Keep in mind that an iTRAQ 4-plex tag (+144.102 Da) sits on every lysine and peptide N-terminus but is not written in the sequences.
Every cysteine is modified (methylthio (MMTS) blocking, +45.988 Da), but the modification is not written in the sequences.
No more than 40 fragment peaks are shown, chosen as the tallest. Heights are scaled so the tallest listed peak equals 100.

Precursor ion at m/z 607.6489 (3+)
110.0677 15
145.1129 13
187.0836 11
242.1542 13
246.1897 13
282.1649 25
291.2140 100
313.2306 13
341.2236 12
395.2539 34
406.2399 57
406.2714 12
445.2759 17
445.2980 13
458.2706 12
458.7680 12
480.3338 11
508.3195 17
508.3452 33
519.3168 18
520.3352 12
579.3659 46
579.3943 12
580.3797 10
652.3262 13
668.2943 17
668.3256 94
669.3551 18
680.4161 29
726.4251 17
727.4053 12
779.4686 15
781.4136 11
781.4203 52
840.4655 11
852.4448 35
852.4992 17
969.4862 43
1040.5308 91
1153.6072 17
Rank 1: HLLAM(+15.99)NEAICIDK
Match probability: 99%
Modified residues: oxidation on M5; Elemental formula: C72[13C]6H133N19[15N]2O22S3; Monoisotopic mass: 1819.9238 Da; Error: +0.6 ppm; Share of listed intensity explained: 61%; Bonds covered: 11 of 12; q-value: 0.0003; Residues the ladder does not order: M5-N6
Explained peaks:
  291.2140 y1+
  406.2399 y2+
  519.3168 y3+
  668.3256 y4+
  781.4136 y5+
  852.4448 y6+
  282.1649 b1+
  395.2539 b2+
  508.3452 b3+
  579.3659 b4+
  840.4655 b6+
  969.4862 b7+
  1040.5308 b8+
  1153.6072 b9+
  480.3338 a3+

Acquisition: The sample was obtained from Arabidopsis thaliana. Conditions of this sample: material: root; fraction: SCX fraction 48. Digestion enzyme: trypsin. Run on TripleTOF 5600.